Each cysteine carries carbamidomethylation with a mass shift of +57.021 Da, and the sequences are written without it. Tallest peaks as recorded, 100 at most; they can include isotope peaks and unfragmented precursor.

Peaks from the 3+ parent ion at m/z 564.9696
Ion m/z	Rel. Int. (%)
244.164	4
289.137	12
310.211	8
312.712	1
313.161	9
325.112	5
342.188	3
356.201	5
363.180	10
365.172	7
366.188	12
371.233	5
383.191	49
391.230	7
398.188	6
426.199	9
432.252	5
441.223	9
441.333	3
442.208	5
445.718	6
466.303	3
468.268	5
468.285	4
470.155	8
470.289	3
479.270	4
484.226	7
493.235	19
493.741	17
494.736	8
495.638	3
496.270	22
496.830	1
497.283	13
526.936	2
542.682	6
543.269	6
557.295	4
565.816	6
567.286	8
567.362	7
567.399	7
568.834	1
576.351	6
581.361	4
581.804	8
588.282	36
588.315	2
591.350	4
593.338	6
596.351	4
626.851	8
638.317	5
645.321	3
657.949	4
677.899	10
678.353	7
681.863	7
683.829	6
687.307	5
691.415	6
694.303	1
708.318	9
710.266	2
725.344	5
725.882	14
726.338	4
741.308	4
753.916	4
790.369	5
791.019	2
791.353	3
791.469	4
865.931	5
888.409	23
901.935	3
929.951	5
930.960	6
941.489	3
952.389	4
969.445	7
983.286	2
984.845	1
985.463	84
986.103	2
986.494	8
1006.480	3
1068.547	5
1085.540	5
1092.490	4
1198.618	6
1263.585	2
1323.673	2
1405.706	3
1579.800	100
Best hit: IQ[Ammonia-loss]ISALVPYHFHER
Estimated probability: 0.70
Other contenders: other 0.30
Observed mass: 1691.887 Da
Fragment matches:
  441.223 y3
  588.282 y4
  725.344 y5
  363.180 y5 2+
  888.409 y6
  985.463 y7
  493.235 y7 2+
  678.353 y11 2+
  1579.800 y13
  496.270 b5
  626.851 b11 2+
  708.318 y5-NH3
  484.226 y7-H2O 2+
  725.882 y12-H2O 2+
  591.350 b6-H2O
  691.415 b7-NH3
  310.211 a3
  383.191 int. Q[Ammonia-loss]ISA
  493.741 y7 2+ iso1

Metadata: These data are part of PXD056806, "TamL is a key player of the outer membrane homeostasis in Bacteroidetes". The origin of the sample is Flavobacterium johnsoniae. Proteolytic enzyme: trypsin. Source instrument: timsTOF Pro.